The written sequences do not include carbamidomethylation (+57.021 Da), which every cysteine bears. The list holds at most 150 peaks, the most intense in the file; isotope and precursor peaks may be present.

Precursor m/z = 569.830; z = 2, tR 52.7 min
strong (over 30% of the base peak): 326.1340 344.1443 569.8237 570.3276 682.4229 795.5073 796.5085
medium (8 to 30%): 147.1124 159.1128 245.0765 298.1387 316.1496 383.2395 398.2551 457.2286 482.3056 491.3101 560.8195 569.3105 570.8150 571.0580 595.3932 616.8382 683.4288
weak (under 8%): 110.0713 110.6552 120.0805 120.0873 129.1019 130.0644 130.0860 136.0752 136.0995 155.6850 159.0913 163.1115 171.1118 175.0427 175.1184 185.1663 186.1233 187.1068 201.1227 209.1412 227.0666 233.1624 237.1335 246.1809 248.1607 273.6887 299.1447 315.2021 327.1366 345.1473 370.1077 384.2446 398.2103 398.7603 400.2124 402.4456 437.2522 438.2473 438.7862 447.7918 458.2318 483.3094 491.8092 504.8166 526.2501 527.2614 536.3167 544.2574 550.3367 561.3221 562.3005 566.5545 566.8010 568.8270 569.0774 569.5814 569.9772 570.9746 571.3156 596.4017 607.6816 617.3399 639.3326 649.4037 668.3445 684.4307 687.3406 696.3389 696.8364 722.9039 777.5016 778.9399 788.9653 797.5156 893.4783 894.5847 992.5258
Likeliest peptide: [+42.0106]-DSVLSLVHVK
How sure: 90%
Modified residues: acetylation on the N-terminus
Molecular formula: C51H87N13O16
Calculated monoisotopic mass: 1137.6394 Da
Explained intensity: 76%
Protein match: C-Jun-amino-terminal kinase-interacting protein 3 (MAPK8IP3, Q9UPT6)
Species: Homo sapiens
Measured neutral mass: 1137.645 Da
Residues whose order the peaks leave open: none
Assignments: imm. H (110.0713) | y1-H2O (129.1019) | y1-NH3 (130.0860) | y1 (147.1124) | SV-CO internal (159.1128) | SV internal (187.1068) | LS internal (201.1227) | VH-CO internal (209.1412) | b2-H2O (227.0666) | VH internal (237.1335) | b2 (245.0765) | y2 (246.1809) | a3 (316.1496) | b3-H2O (326.1340) | b3-H2O iso1 (327.1366) | b3 (344.1443) | b3 iso1 (345.1473) | y3 (383.2395) | y3 iso1 (384.2446) | y7++ (398.2551) | y7++ iso1 (398.7603) | SLVH internal (437.2522) | y8-H2O++ (438.7862) | y8++ (447.7918) | b4 (457.2286) | b4 iso1 (458.2318) | y4 (482.3056) | y4 iso1 (483.3094) | y9++ (491.3101) | y9++ iso1 (491.8092) | b5-H2O (526.2501) | b5 (544.2574) | precursor-H2O++ (560.8195) | precursor-H2O++ iso1 (561.3221) | precursor++ (569.8237) | precursor++ iso1 (570.3276) | y5 (595.3932) | y5 iso1 (596.4017) | b6-H2O (639.3326) | y6 (682.4229) | y6 iso1 (683.4288) | y6 iso2 (684.4307) | y7-H2O (777.5016) | y7 (795.5073) | y7 iso1 (796.5085) | y7 iso2 (797.5156) | b8 (893.4783)

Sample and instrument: The sample was sourced from Homo sapiens. Proteolysis: trypsin. Spectra were acquired by HCD fragmentation.